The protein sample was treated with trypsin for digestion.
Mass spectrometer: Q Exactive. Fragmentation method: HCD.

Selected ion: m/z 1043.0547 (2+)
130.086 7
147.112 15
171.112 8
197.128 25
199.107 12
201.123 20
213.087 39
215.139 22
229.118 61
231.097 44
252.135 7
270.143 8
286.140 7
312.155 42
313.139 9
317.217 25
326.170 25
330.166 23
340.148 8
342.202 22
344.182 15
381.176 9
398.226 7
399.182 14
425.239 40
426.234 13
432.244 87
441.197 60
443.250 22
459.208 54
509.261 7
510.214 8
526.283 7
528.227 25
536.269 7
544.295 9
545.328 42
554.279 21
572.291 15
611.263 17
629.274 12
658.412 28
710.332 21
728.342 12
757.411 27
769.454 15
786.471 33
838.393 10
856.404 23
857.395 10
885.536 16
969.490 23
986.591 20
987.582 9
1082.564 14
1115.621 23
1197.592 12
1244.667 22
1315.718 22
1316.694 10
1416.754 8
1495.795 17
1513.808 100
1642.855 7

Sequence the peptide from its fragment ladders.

A precursor at m/z 1043.0547 with charge 2+ means a neutral mass of 2084.095 Da.

Reading from the C-terminal end, the y series starts at water plus a proton (19.018):
y1 147.112: +128.094 = K
y3 317.217: +170.105 = a gap that fits A + V, or G + L/I (order open)
y4 432.244: +115.027 = a gap consistent with D
y5 545.328: +113.084 = L/I
y6 658.412: +113.084 = L/I
y7 786.471: +128.059 = Q
y8 885.536: +99.065 = V
y9 986.591: +101.055 = T
y10 1115.621: +129.030 = E
y11 1244.667: +129.046 = E
y12 1315.718: +71.051 = A
y13 1416.754: +101.036 = T
y14 1513.808: +97.054 = P
y15 1642.855: +129.047 = E
Between the last y ion and the whole peptide (MH+): 442.25 = an unread stretch

Start at 1.007 (a proton) and follow the b series from the N-terminus:
b2 229.118: +228.111 = a gap that fits D + L/I, or E + V, or M + P (order open)
b3 342.202: +113.084 = L/I
b4 443.250: +101.048 = T
b5 572.291: +129.041 = E

The steps fix {228.111}LTEPTAEETVQLL{115.027}{170.105}K, where a mass stands for residues that they leave open. Any L could be I.

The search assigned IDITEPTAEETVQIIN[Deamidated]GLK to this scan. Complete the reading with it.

- ID: calculated 228.111, observed 228.111
- N[Deamidated]: calculated 115.027, observed 115.027
- GL: calculated 170.106, observed 170.105
The peptide's calculated mass is 2084.089 Da.

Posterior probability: 99%
Identified fragments: 130.086 [y1-NH3]; 147.112 [y1]; 171.112 [internal-GL]; 197.128 [internal-IT-H2O]; 199.107 [internal-PT]; 201.123 [a2]; 213.087 [internal-TE-H2O]; 215.139 [internal-IT]; 229.118 [b2]; 231.097 [internal-TE]; 252.135 [internal-PTA-H2O]; 270.143 [internal-PTA]; 286.140 [internal-IN[Deamidated]G]; 312.155 [internal-DIT-H2O]; 317.217 [y3]; 326.170 [internal-ITE-H2O]; 330.166 [internal-DIT]; 342.202 [b3]; 344.182 [internal-ITE]; 425.239 [b4-H2O]; 432.244 [y4]; 443.250 [b4]; 459.208 [internal-DITE]; 528.227 [internal-PTAEE]; 544.295 [a5]; 545.328 [y5]; 554.279 [b5-H2O]; 572.291 [b5]; 629.274 [internal-PTAEET]; 658.412 [y6]; 757.411 [y14++]; 769.454 [y7-NH3]; 786.471 [y7]; 885.536 [y8]; 986.591 [y9]; 1115.621 [y10]; 1244.667 [y11]; 1315.718 [y12]; 1416.754 [y13]; 1495.795 [y14-H2O]; 1513.808 [y14]; 1642.855 [y15]